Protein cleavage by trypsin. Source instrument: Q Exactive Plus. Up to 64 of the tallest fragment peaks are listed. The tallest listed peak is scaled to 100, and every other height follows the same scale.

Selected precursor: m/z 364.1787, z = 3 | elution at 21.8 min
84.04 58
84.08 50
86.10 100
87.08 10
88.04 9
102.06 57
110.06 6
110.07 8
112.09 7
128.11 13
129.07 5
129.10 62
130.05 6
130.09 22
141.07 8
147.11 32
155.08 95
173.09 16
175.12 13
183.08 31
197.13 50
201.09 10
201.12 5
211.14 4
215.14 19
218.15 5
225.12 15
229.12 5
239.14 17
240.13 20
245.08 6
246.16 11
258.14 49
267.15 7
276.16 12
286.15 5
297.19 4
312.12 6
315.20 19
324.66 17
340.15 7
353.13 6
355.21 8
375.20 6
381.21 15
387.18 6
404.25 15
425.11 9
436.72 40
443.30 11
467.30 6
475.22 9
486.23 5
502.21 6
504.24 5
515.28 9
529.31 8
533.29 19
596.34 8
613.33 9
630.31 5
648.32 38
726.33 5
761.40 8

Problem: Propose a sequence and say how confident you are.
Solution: EAELDEKEK [99%]

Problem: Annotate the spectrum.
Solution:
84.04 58 imm(E-H2O)
84.08 50 imm(K-NH3)
86.10 100 imm(L/I)
87.08 10 ?
88.04 9 imm(D)
102.06 57 a1
110.06 6 ?
110.07 8 ?
112.09 7 ?
128.11 13 ?
129.07 5 ?
129.10 62 y1-H2O
130.05 6 ?
130.09 22 y1-NH3
141.07 8 ?
147.11 32 y1
155.08 95 ?
173.09 16 a2
175.12 13 ?
183.08 31 b2-H2O
197.13 50 ?
201.09 10 b2
201.12 5 internal-LD-CO
211.14 4 ?
215.14 19 ?
218.15 5 ?
225.12 15 ?
229.12 5 internal-LD
239.14 17 ?
240.13 20 ?
245.08 6 internal-DE
246.16 11 ?
258.14 49 y2-H2O
267.15 7 y4++
276.16 12 y2
286.15 5 ?
297.19 4 ?
312.12 6 b3-H2O
315.20 19 ?
324.66 17 y5++
340.15 7 ?
353.13 6 ?
355.21 8 ?
375.20 6 ?
381.21 15 y6++
387.18 6 internal-EKE
404.25 15 y3
425.11 9 ?
436.72 40 y7-H2O++
443.30 11 ?
467.30 6 ?
475.22 9 ?
486.23 5 ?
502.21 6 internal-DEKE
504.24 5 ?
515.28 9 y4-H2O
529.31 8 ?
533.29 19 y4
596.34 8 ?
613.33 9 ?
630.31 5 y5-H2O
648.32 38 y5
726.33 5 ?
761.40 8 y6

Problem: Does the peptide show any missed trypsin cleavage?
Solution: missed=1; after K7.

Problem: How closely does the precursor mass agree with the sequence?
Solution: The error is -4.3 ppm, given a calculated m/z of 364.1803.

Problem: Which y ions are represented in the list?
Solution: y1, y2, y3, y4, y5 and y6.